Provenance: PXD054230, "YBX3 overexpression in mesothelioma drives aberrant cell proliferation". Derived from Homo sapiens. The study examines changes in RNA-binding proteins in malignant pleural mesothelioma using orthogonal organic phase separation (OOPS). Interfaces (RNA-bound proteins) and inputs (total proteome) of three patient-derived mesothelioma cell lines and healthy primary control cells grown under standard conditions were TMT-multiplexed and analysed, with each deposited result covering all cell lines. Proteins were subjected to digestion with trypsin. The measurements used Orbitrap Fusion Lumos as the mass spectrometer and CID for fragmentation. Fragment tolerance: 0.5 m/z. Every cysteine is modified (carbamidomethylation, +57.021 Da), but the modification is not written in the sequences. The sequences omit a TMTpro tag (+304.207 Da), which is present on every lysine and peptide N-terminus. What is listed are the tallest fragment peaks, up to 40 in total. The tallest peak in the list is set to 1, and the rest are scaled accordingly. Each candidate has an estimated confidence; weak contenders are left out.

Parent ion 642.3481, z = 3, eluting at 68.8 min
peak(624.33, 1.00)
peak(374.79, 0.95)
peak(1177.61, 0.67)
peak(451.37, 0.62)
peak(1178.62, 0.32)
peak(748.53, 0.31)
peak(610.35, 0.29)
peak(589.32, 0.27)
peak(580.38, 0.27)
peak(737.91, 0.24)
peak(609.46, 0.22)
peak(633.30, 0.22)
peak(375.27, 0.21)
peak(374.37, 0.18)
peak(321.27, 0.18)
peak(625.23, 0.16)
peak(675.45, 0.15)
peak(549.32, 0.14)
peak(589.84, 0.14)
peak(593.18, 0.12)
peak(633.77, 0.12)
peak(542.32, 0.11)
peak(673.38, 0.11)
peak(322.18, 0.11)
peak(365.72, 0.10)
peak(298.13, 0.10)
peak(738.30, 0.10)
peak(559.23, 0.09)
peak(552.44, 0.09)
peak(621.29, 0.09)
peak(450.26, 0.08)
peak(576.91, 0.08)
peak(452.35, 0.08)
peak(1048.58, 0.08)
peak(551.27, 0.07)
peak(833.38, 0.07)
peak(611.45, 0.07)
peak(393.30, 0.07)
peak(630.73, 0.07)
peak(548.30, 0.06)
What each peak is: 374.79 is y4(2+); 451.37 is y1; 452.35 is y1 M+1; 548.30 is a3; 552.44 is y7-H2O(2+); 580.38 is y2; 589.32 is b8(2+); 633.30 is y3-H2O; 673.38 is b10(2+); 675.45 is b4; 737.91 is b11(2+); 748.53 is y4; 1048.58 is b7; 1177.61 is b8; 1178.62 is b8 M+1
Putative IDs: {"ASLVEEDEPAEK": "90%"}
Modified residues: only the fixed ones; Molecular formula: C71[13C]14H139N15[15N]4O30; Source protein: CCAAT/enhancer-binding protein zeta (CEBPZ, Q03701); Position in protein: 99-110